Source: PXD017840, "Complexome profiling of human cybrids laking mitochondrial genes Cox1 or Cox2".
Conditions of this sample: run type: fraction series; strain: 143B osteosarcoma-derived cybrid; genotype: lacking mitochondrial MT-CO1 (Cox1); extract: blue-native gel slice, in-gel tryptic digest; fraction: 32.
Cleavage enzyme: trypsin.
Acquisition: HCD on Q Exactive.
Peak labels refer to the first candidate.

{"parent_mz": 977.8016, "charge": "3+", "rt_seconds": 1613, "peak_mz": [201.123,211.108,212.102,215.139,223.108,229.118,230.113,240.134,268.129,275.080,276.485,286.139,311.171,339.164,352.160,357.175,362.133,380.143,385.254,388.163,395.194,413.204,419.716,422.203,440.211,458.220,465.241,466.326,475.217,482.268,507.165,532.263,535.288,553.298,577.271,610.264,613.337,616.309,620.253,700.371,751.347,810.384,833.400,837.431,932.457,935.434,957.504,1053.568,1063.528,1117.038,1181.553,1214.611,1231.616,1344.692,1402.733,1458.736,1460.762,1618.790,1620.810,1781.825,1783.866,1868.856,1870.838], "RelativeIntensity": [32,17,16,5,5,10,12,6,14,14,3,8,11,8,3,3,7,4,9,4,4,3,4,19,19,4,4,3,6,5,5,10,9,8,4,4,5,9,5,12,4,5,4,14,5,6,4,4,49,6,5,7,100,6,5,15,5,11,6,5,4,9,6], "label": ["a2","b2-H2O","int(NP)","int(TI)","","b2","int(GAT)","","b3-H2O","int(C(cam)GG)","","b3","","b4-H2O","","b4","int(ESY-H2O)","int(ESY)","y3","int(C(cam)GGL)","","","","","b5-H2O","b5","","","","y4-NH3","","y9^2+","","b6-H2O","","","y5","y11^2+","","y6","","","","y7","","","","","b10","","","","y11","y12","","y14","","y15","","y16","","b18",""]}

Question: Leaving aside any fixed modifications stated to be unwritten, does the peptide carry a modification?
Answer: Yes, report carbamidomethylation on C13.

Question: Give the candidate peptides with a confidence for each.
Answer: EVGATIESYISYC(cam)GGLPAPEHSNNPLR
Confidence in the match: almost certain
Competing matches: none in contention

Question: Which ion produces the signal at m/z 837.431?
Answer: For m/z 837.431, the assignment is y7: the last 7 residues (HSNNPLR), charge 1+.

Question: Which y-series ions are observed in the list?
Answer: y3, y5, y6, y7, y9, y11, y12, y14, y15 and y16.